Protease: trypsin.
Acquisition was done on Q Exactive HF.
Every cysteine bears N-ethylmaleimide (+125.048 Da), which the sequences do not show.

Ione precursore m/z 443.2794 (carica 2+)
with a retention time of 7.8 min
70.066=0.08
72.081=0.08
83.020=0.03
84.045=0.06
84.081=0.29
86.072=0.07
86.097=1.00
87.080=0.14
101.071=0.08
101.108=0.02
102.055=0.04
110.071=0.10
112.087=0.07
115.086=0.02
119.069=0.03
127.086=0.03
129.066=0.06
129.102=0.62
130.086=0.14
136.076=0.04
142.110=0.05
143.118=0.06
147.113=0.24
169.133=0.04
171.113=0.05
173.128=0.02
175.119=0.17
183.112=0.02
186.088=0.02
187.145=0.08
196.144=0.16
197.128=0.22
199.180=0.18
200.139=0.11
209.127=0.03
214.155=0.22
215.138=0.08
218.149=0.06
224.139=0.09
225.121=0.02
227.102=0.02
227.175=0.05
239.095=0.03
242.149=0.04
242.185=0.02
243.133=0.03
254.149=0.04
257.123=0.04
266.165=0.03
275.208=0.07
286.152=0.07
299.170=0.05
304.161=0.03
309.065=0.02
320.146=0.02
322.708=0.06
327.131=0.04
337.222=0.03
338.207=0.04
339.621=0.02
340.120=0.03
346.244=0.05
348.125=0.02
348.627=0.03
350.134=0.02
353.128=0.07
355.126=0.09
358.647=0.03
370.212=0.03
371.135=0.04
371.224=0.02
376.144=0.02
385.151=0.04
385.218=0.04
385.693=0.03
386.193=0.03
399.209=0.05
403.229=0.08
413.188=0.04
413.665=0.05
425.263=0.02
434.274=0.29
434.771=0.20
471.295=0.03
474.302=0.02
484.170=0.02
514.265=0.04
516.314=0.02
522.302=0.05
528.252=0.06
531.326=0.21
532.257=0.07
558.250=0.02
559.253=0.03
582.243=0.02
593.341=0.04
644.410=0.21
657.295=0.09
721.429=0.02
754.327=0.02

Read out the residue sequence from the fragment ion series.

With m/z 443.2794 and charge 2+, the precursor has a neutral mass of 884.544 Da.

y series, read from the C-terminus, starting from water plus a proton (19.018):
y1 147.113: +128.095 = K
y2 275.208: +128.095 = K
y3 346.244: +71.036 = A
y4 474.302: +128.058 = Q
y5 531.326: +57.024 = G
y6 644.410: +113.084 = L/I
The gap from the last y ion to the whole peptide (MH+) is 241.14, which corresponds to perhaps L/I + Q (order unknown)

Partial sequence: [gap 241.14]LGQAKK. L is written for L/I.

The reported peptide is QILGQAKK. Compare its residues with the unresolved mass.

241.14: QI, 241.143 by calculation
Calculated mass 884.544 Da; observed 884.544 Da.

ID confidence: 99%
Fragment ions: 147.113: y1; 275.208: y2; 346.244: y3; 474.302: y4; 531.326: y5; 266.165: y5++; 644.410: y6; 322.708: y6++; 242.149: b2; 129.102: y1-H2O; 130.086: y1-NH3; 224.139: b2-H2O; 225.121: b2-NH3; 337.222: b3-H2O; 338.207: b3-NH3; 522.302: b5-H2O; 593.341: b6-H2O; 721.429: b7-H2O; 101.071: a1; 214.155: a2; 434.274: precursor-H2O++; 434.771: precursor-NH3++; 257.123: internal GQA; 299.170: internal LGQ; 385.218: internal GQAK; 84.045: immonium Q-NH3; 84.081: immonium K-NH3; 86.097: immonium L/I; 101.108: immonium K